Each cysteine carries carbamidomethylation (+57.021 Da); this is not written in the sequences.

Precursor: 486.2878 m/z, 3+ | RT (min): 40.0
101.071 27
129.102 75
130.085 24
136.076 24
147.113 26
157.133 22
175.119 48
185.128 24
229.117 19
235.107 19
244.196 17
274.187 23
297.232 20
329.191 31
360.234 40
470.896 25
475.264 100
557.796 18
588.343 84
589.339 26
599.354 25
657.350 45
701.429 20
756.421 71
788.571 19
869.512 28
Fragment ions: 175.119 -> y1, 360.234 -> y3, 475.264 -> y4, 588.343 -> y5, 701.429 -> y6, 657.350 -> b6, 756.421 -> b7, 869.512 -> b8, 229.117 -> int. EV, 101.071 -> imm. Q
Likeliest peptide: KLQGTEVLIN[Deamidated]GKR
Est. probability: 0.99
Chemical formula: C63H113N19O20
Calculated mass: 1455.8409 Da
Error: +0.4 ppm
Explained intensity: 54%
Precursor neutral mass: 1455.842 Da

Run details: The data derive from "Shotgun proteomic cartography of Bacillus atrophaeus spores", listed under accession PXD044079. Sampled organism(s): Bacillus atrophaeus ATCC 9372. The sample: strain: ATCC 9372; material: spores; extract: SDS-PAGE single band, trypsin digest. Enzymatic digestion was performed using trypsin. MS instrument: Q Exactive HF.